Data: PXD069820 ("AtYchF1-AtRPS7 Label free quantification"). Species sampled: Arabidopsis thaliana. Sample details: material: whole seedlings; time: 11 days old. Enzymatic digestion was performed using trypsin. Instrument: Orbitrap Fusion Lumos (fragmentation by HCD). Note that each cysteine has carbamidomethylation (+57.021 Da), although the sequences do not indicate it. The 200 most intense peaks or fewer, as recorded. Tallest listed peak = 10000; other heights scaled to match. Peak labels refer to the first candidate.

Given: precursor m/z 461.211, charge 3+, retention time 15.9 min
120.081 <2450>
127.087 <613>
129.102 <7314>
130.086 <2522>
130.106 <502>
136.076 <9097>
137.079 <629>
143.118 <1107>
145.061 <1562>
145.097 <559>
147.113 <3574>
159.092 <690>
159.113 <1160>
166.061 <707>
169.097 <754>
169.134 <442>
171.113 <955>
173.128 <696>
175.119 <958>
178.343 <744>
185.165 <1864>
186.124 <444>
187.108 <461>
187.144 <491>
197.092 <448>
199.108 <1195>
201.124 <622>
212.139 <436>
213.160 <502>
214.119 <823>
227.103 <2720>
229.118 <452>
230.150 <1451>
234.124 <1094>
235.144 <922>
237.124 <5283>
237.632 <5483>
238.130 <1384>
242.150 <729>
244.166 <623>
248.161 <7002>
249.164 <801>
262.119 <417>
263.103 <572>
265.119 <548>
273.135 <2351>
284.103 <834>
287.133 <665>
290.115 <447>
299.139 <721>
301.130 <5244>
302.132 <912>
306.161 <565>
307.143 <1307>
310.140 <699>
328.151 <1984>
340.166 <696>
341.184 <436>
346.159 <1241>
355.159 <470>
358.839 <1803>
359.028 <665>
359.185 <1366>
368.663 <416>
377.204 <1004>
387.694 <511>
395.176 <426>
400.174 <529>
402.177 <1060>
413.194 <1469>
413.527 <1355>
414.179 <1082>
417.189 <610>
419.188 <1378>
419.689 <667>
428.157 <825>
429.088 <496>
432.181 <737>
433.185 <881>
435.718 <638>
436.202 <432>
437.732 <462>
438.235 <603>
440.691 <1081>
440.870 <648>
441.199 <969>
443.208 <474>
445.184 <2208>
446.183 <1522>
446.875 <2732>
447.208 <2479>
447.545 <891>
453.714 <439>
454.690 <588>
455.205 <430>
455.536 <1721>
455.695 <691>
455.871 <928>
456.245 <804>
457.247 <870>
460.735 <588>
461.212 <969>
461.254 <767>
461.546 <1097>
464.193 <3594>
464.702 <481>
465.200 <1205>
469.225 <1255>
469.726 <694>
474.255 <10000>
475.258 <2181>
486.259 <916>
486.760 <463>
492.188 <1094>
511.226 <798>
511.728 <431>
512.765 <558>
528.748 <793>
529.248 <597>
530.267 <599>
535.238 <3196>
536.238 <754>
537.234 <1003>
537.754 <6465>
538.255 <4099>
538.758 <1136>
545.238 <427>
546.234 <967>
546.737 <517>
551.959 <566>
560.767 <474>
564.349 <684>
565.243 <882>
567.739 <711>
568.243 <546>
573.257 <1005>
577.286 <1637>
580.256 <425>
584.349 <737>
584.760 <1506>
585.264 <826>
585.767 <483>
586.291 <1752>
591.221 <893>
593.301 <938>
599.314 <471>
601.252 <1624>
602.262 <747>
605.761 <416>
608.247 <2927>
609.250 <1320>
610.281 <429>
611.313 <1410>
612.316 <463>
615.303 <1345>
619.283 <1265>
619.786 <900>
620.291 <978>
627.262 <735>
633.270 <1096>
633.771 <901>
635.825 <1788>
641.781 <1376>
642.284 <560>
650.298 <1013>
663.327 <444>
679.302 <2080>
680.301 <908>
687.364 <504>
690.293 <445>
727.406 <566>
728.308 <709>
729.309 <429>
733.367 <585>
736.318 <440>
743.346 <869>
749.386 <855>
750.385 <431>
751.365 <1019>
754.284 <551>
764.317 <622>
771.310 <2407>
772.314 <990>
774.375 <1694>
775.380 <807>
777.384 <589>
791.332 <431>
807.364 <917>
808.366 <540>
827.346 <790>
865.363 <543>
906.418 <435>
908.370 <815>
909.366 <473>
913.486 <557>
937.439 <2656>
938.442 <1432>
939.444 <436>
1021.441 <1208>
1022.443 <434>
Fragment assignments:
  120.081 immonium F
  129.102 y(1)-H2O
  130.086 y(1)-NH3
  130.106 y(1)-H2O isotope
  147.113 y(1)
  186.124 a(2)
  197.092 b(2)-NH3
  214.119 b(2)
  290.115 y(2)-NH3
  307.143 y(2)
  453.714 y(7) 2+
  455.205 precursor-H2O 3+
  455.536 precursor-NH3 3+
  455.871 precursor-NH3 3+ isotope
  461.212 precursor 3+
  461.546 precursor 3+ isotope
  511.226 y(8) 2+
  511.728 y(8) 2+ isotope
  535.238 y(4)
  536.238 y(4) isotope
  584.760 y(9) 2+
  585.264 y(9) 2+ isotope
  585.767 y(9) 2+ 2nd isotope
  633.270 y(10)-NH3 2+
  633.771 y(10)-NH3 2+ isotope
  641.781 y(10) 2+
  642.284 y(10) 2+ isotope
  663.327 y(5)
  906.418 y(7)
  1021.441 y(8)
  1022.443 y(8) isotope
Proposed peptide: VNFDENKPMCK
Certainty: probable, 90%
PTMs: only the fixed ones
Chemical formula: C58H92N16O19S2
Matched intensity: 16%
Neutral mass: 1380.611 Da
Residues whose order the peaks leave open: E5-N6, P8-M9